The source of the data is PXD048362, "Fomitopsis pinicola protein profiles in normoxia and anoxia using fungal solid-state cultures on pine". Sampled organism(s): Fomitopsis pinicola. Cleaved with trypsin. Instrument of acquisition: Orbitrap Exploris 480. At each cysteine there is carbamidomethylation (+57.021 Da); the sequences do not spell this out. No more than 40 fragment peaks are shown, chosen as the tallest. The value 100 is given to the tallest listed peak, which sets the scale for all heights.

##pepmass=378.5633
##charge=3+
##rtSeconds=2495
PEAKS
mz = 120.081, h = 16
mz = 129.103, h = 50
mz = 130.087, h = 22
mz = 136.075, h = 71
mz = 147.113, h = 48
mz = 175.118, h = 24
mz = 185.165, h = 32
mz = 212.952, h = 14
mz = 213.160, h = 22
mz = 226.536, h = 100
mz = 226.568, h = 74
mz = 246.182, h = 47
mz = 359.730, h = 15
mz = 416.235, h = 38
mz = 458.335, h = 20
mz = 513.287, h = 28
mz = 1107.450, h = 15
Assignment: KMGVPYVIVK 99%
PTMs: none
Theoretical neutral mass: 1132.6678 Da
Error: +0.2 ppm
Bond coverage: 5 of 9
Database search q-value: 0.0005
Neutral mass: 1132.668 Da
Peak annotations:
m/z 147.113: y1 +K
m/z 246.182: y2 +V
m/z 458.335: y4 +VI
m/z 359.730: y6++ +PY
m/z 416.235: b4
m/z 513.287: b5 +P
m/z 129.103: y1-H2O
m/z 130.087: y1-NH3
m/z 185.165: internal-VI-CO
m/z 213.160: internal-VI
m/z 136.075: Imm-Y